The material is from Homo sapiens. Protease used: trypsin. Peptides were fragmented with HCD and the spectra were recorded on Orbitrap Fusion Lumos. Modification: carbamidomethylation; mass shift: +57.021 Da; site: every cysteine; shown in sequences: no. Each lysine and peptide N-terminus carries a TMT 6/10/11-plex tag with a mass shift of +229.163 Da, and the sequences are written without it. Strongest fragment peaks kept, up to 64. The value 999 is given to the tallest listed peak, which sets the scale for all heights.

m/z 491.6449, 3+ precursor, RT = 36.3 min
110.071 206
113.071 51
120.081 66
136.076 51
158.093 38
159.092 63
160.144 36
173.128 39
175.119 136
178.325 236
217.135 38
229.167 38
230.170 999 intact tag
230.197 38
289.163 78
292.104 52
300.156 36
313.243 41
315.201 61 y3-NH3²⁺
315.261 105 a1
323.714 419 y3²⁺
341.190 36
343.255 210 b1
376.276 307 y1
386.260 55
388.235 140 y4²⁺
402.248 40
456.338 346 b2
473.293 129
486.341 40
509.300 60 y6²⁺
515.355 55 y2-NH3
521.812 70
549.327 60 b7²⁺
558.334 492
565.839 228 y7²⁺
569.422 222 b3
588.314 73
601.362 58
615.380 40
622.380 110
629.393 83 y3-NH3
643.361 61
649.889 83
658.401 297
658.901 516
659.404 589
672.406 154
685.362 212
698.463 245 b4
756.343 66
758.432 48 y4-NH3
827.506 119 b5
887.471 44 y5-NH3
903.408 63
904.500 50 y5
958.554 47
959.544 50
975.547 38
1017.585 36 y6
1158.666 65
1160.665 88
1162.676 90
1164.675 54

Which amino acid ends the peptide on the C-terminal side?
That is lysine (K).

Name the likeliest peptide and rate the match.
  ILIEENRK (high)

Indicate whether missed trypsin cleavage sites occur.
Missed after R7; count 1.

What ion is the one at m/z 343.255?
At m/z 343.255 the ion is b1, which denotes the first residue (I), charge 1+.

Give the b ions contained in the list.
b1, b2, b3, b4, b5 and b7.